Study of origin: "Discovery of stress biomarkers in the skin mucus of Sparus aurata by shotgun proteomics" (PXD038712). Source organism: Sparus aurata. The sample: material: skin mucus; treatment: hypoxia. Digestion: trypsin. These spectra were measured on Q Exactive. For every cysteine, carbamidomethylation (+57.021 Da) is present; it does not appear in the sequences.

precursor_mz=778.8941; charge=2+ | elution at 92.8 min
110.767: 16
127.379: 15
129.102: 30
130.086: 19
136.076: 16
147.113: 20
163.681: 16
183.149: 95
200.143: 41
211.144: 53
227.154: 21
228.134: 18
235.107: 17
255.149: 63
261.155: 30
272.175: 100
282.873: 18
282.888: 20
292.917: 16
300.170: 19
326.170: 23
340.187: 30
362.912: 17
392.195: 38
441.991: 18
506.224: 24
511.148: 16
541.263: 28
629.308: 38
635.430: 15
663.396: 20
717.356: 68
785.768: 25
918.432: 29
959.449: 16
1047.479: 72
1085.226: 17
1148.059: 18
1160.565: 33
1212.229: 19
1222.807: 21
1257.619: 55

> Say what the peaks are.
y1+ +K = 147.113, y2+ +N = 261.155, y3+ +M = 392.195, y6+ +PEV = 717.356, y8+ +SN = 918.432, y9+ +E = 1047.479, y10+ +L = 1160.565, y11+ +P = 1257.619, y11++ = 629.308, b2+ +WL = 300.170, y1-H2O+ = 129.102, y1-NH3+ = 130.086, a2+ = 272.175, internal LP-CO = 183.149, internal LP = 211.144, internal PEV = 326.170, internal PLE = 340.187, internal PLESN = 541.263

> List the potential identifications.
WLPLESNPEVMNK, secure, 99%

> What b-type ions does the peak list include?
b2.

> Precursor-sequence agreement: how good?
The calculated value is m/z 778.8925, and the resulting error is +2.0 ppm.

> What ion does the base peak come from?
At m/z 272.175: a2+, corresponding to the first 2 residues (WL), charge 1+, minus CO.